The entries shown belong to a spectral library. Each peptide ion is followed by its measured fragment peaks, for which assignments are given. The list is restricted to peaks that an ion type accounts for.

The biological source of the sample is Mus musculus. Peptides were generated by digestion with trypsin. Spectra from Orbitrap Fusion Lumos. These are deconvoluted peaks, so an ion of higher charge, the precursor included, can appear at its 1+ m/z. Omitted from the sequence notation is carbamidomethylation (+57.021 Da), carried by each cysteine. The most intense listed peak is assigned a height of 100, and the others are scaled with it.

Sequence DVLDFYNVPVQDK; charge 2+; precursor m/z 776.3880
136.075 5 imm(Y)
147.112 6 y1
187.107 38 a2
197.129 5 internal-VP
215.102 33 b2
229.117 6 internal-LD
325.187 7 internal-PVQ
328.187 7 b3
343.161 6 internal-VQD
372.188 5 y3-H2O
373.172 9 y3-NH3
390.198 10 y3
440.217 8 internal-PVQD
443.214 9 b4
586.320 100 y5
685.388 12 y6
799.431 19 y7
962.493 31 y8
1224.585 23 y10
1337.662 6 y11
Conf.: 0.99

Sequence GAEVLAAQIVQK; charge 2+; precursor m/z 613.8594
129.066 49 b2
129.102 22 y1-H2O
130.086 13 y1-NH3
147.113 31 y1
201.087 12 internal-AE
201.123 21 internal-EV-CO
213.159 14 internal-VL
229.119 19 internal-EV
257.162 15 y2-H2O
258.109 91 b3
258.142 14 y2-NH3
271.140 22 internal-AAQ
275.171 22 y2
313.189 12 internal-AQI
329.184 20 a4
357.177 41 b4
374.240 25 y3
384.225 26 internal-LAAQ
487.326 17 y4
686.419 61 y6
757.458 100 y7
870.541 86 y8
969.604 21 y9
Conf.: 0.99

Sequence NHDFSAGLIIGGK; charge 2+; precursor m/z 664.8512
129.102 22 y1-H2O
147.113 23 y1
204.134 25 y2
224.115 13 a2
235.083 60 b2-NH3
252.109 100 b2
253.095 13 internal-HD
261.156 84 y3
350.111 22 b3-NH3
367.137 47 b3
374.241 63 y4
487.325 21 y5
657.430 23 y7
728.469 19 y8
729.297 23 b7
814.388 16 a8
815.500 37 y9
825.351 16 b8-NH3
842.383 56 b8
955.462 29 b9
962.568 55 y10
1077.593 80 y11
1214.658 41 y12
Conf.: 0.99